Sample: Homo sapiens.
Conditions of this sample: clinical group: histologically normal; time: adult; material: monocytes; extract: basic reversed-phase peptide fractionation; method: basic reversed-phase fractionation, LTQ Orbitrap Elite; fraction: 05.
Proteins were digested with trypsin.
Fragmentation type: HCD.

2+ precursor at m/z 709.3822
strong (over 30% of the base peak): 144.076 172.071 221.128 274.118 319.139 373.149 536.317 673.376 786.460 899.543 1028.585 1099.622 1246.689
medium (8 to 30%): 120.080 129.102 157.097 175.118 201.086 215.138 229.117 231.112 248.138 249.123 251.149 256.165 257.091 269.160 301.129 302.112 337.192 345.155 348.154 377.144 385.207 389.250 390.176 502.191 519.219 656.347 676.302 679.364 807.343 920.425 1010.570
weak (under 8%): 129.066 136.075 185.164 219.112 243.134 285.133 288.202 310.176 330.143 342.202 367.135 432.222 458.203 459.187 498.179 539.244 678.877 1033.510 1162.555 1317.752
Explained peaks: 120.080 is immonium F, 144.076 is a1, 172.071 is b1, 175.118 is y1, 201.086 is int AE, 215.138 is int TL, 219.112 is int FA, 221.128 is int FT-CO, 231.112 is int FT-H2O, 243.134 is int EI, 249.123 is int FT, 251.149 is int LH, 285.133 is int HF, 288.202 is y2, 301.129 is b2-H2O, 302.112 is b2-NH3, 319.139 is b2, 330.143 is int FAE-H2O, 337.192 is y5++, 348.154 is int FAE, 373.149 is b3-NH3, 389.250 is y3, 390.176 is b3, 502.191 is b4-NH3, 519.219 is b4, 536.317 is y4, 656.347 is y5-NH3, 673.376 is y5, 786.460 is y6, 899.543 is y7, 1010.570 is y8-H2O, 1028.585 is y8, 1099.622 is y9, 1246.689 is y10
What it could be:
- (carb)-QFAEILHFTLR (prob. 99%)
Molecular formula: C66H100N18O17
Monoisotopic mass: 1416.7514 Da
Error: -1.1 ppm
Intensity explained: 76%
Source protein: CYFIP-related Rac1 interactor B (CYRIB, Q9NUQ9)
Location: 131-141
Species: Homo sapiens
Neutral mass: 1416.750 Da